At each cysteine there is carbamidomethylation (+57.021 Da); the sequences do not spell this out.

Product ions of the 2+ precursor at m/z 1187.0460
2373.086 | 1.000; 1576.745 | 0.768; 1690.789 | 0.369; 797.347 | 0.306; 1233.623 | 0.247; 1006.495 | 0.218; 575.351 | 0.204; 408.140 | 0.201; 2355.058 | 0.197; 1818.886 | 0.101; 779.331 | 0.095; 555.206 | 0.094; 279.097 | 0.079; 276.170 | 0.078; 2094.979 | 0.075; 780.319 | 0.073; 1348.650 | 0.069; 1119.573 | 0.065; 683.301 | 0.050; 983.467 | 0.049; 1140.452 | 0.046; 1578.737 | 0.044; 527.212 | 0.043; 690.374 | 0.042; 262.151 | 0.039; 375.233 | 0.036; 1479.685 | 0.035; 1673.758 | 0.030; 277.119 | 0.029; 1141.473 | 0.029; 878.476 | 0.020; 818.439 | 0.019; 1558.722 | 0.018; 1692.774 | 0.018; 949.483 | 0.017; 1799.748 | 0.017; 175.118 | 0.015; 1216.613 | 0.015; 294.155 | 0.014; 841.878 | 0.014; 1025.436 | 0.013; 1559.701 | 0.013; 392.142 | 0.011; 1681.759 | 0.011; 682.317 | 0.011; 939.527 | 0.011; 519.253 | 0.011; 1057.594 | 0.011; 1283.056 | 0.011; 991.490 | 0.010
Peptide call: YDEFKNPMDNIGMQDSLLSR
Estimated confidence: 0.99
Alternatives: -
PTMs: none; Molecular formula: C101H157N27O35S2; Calculated monoisotopic mass: 2372.0777 Da; Error: -0.1 ppm; Explained intensity: 92%; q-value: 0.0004; Residues the ladder does not order: Y1-D2, S16-L17
Ion assignments: 175.118: y1, 262.151: y2, 375.233: y3, 575.351: y5, 690.374: y6, 818.439: y7, 949.483: y8, 1006.495: y9, 1119.573: y10, 1233.623: y11, 1348.650: y12, 1479.685: y13, 1576.745: y14, 1690.789: y15, 1818.886: y16, 983.467: y17^2+, 2094.979: y18, 279.097: b2, 408.140: b3, 555.206: b4, 683.301: b5, 797.347: b6, 1025.436: b8, 1140.452: b9, 1216.613: y11-NH3, 1558.722: y14-H2O, 1559.701: y14-NH3, 1673.758: y15-NH3, 779.331: b6-H2O, 780.319: b6-NH3, 527.212: a4, 2373.086: precursor, 276.170: int(FK), 277.119: int(EF), 392.142: int(DEF), 519.253: int(EFKN)

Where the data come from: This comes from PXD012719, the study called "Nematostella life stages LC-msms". Biological source: Nematostella vectensis. Protease for the digest: trypsin. Instrument of acquisition: Q Exactive. Fragment peaks have been charge-reduced to 1+ wherever their charge could be determined.